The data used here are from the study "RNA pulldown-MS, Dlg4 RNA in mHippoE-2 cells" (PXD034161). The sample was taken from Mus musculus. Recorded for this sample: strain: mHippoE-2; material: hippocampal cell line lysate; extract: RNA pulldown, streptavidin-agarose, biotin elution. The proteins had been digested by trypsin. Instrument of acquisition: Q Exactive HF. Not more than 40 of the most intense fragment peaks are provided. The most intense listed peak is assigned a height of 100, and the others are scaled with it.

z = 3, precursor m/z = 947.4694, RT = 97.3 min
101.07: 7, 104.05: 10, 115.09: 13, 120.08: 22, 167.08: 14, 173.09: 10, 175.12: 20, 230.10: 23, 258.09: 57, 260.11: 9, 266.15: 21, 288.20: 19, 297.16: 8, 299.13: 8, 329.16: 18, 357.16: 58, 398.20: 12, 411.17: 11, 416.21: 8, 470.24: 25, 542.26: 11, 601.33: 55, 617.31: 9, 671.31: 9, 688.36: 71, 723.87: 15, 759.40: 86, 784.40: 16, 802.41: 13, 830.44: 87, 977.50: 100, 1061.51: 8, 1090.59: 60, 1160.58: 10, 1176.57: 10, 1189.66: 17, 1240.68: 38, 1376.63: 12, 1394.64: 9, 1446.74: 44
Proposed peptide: TAGSVC(cam)LLMQVSM(ox)PC(cam)VLFAASPSELR
Confidence: 95%
Modifications: carbamidomethylation on C6, oxidation on M13 and carbamidomethylation on C15; Chemical formula: C121H202N32O38S4; Theoretical neutral mass: 2839.3741 Da; From protein: RNA 3'-terminal phosphate cyclase (RtcA, Q9D7H3); Organism: Mus musculus; Residues whose order the peaks leave open: T1-A2, G3-V5, C6-L8, M9-Q10, S12-M13, P14-C15, P22-E24
Explained peaks: 175.12 y1, 288.20 y2, 601.33 y5, 688.36 y6, 759.40 y7, 830.44 y8, 977.50 y9, 1090.59 y10, 1189.66 y11, 1446.74 y13, 723.87 y13^2, 173.09 b2, 416.21 b5, 802.41 b8, 1061.51 b10, 1160.58 b11, 1394.64 b13, 299.13 b4-H2O, 398.20 b5-H2O, 671.31 b7-H2O, 784.40 b8-H2O, 1376.63 b13-H2O, 230.10 internal PC(cam)-CO, 258.09 internal PC(cam), 260.11 internal VC(cam), 357.16 internal PC(cam)V, 470.24 internal PC(cam)VL, 617.31 internal PC(cam)VLF, 101.07 immonium Q, 104.05 immonium M, 120.08 immonium F